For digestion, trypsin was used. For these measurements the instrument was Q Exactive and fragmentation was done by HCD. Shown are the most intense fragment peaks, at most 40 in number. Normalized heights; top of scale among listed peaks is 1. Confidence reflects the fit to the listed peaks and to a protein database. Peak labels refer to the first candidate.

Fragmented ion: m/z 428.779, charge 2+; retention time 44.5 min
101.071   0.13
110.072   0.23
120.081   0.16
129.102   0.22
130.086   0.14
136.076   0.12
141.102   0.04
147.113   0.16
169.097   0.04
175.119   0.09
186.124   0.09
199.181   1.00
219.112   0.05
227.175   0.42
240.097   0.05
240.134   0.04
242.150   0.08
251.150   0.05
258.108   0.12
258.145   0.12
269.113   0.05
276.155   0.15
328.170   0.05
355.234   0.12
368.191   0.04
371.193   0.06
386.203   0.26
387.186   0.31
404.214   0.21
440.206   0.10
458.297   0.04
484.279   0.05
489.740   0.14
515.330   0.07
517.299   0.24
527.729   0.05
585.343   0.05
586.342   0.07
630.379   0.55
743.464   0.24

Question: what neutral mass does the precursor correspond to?
Taking the proton mass 1.00728 off the m/z and then multiplying by 2 gives 855.543 Da.

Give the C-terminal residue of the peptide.
Lysine [K].

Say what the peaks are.
imm(Q) (101.071), y1-H2O (129.102), y1-NH3 (130.086), y1 (147.113), a2 (199.181), b2 (227.175), int(QE-H2O) (240.097), int(IQ) (242.150), int(QE) (258.108), y2-H2O (258.145), y2 (276.155), int(LIQ) (355.234), int(IQE) (371.193), y3-H2O (386.203), y3-NH3 (387.186), y3 (404.214), int(LIQE) (484.279), y4 (517.299), y5 (630.379), y6 (743.464)

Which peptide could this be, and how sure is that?
ILLIQEK (0.99)